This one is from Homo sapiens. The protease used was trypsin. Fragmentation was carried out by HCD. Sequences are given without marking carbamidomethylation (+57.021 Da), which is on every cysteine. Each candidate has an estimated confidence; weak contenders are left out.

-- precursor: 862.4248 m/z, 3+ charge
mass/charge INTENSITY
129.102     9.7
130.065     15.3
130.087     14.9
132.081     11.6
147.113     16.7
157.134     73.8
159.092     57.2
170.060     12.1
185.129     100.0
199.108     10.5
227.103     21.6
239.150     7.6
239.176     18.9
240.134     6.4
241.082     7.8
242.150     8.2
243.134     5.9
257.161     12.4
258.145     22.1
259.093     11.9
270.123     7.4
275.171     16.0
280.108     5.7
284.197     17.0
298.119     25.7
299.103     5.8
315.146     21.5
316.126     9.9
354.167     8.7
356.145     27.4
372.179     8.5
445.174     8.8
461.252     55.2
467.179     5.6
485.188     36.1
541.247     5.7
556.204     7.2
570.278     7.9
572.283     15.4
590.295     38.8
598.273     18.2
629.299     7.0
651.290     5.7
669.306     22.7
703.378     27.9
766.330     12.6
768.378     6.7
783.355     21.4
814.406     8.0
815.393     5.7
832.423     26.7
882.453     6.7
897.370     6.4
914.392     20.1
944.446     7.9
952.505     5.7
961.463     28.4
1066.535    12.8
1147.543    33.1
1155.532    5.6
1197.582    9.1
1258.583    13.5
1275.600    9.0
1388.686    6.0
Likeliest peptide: ALVPEEEIANMLQWEELEWQK 0.99
PTMs: none; Chemical formula: C117H177N27O37S; Matched intensity: 79%; Source protein: Ribonuclease 3 (DROSHA, Q9NRR4); Protein positions: 712-732; Taxon: Homo sapiens; Observed mass: 2584.253 Da
Assigned peaks: {"y1-H2O": 129.10, "y1-NH3": 130.09, "y1": 147.11, "a2": 157.13, "immonium W": 159.09, "b2": 185.13, "internal PE-CO": 199.11, "internal PE": 227.10, "internal EE-H2O": 241.08, "internal LQ": 242.15, "internal EI": 243.13, "y2-H2O": 257.16, "y2-NH3": 258.15, "internal EE": 259.09, "y2": 275.17, "b3": 284.20, "internal QW": 315.15, "internal EEI-H2O": 354.17, "internal PEE": 356.15, "internal EEI": 372.18, "internal WEE": 445.17, "y3": 461.25, "internal PEEE": 485.19, "y4-H2O": 572.28, "y4": 590.30, "internal PEEEI": 598.27, "y9-H2O^2+": 629.30, "internal PEEEIA": 669.31, "y5": 703.38, "b7": 768.38, "y6-H2O": 814.41, "y6-NH3": 815.39, "y6": 832.42, "y7-NH3": 944.45, "b9": 952.51, "y7": 961.46, "b10": 1066.54, "y8": 1147.54, "b11": 1197.58, "y9-NH3": 1258.58, "y9": 1275.60, "y10": 1388.69}